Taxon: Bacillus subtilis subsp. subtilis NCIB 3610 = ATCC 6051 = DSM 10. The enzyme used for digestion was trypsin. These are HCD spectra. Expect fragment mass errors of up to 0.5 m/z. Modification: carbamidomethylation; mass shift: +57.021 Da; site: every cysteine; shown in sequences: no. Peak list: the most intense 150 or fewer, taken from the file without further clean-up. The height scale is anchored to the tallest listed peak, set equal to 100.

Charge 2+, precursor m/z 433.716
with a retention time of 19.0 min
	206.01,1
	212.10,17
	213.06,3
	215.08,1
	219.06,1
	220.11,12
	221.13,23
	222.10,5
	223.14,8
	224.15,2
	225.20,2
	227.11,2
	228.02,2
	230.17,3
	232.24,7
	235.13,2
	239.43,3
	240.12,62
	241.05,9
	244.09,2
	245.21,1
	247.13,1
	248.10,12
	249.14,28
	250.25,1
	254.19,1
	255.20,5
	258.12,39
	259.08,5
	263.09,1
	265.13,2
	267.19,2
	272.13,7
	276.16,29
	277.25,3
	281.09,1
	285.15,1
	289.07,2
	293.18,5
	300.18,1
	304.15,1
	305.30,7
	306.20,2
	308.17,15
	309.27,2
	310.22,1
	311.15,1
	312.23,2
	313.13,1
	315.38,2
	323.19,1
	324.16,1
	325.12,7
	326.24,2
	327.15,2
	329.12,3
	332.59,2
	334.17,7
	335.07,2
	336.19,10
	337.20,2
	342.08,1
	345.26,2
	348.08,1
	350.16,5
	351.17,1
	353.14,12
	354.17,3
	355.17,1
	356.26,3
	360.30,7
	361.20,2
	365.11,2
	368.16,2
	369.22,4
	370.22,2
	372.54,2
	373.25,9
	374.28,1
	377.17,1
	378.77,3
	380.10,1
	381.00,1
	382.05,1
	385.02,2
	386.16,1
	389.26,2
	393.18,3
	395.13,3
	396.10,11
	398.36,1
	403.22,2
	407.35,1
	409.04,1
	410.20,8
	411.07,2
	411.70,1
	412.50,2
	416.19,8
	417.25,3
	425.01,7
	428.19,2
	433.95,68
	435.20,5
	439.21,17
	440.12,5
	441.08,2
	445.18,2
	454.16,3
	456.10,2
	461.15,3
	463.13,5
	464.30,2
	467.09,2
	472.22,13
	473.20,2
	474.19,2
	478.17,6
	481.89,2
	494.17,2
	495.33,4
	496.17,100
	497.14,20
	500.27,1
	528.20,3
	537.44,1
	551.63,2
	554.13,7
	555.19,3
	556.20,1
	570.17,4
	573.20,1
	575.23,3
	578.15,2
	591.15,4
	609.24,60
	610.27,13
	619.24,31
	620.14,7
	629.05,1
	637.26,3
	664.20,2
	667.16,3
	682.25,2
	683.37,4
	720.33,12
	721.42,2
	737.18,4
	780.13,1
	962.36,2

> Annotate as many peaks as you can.
276.16 y2 +EK
439.21 y3 +Y
496.17 y4 +G
609.24 y5 +L
258.12 b2 +EQ
720.33 b6
240.12 b2-H2O
353.14 b3-H2O
410.20 b4-H2O
230.17 a2
411.07 b4-H2O isotope
440.12 y3 isotope
497.14 y4 isotope
610.27 y5 isotope
721.42 b6 isotope

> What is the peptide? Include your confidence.
1. EQLGYEK	0.99

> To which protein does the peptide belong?
Putative tRNA-binding protein YtpR (ytpR, O34943), residues 24 to 30.

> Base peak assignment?
m/z 496.17 is identified as y4, representing the last 4 residues (GYEK), charge 1+.

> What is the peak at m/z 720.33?
That peak, m/z 720.33, is b6: the first 6 residues (EQLGYE), charge 1+.